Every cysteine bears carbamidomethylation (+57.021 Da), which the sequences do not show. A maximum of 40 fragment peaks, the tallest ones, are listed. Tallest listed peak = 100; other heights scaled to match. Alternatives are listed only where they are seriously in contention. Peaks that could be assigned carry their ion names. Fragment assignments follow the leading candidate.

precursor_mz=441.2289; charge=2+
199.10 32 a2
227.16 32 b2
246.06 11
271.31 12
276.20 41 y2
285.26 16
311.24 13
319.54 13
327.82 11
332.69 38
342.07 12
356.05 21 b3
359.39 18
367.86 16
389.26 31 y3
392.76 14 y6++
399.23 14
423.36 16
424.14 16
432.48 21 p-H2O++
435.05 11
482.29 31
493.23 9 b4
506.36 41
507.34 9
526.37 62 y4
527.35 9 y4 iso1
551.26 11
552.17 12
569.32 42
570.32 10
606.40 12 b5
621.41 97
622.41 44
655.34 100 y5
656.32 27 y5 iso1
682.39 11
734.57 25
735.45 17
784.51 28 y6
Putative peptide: PEEHITR (prob. 98%)
Calculated monoisotopic mass: 880.4403 Da | Intensity explained: 44% | Source protein: DNA gyrase subunit A (gyrA, U1FDX8) | Protein positions: 615-621 | Observed mass: 880.443 Da | Order not shown by the fragments: T6-R7

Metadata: Species: Cutibacterium granulosum DSM 20700. Digestion protease: trypsin. The spectra come from Orbitrap Fusion Lumos, and fragmentation was by CID. The fragment scans are low resolution (about ±0.5 m/z).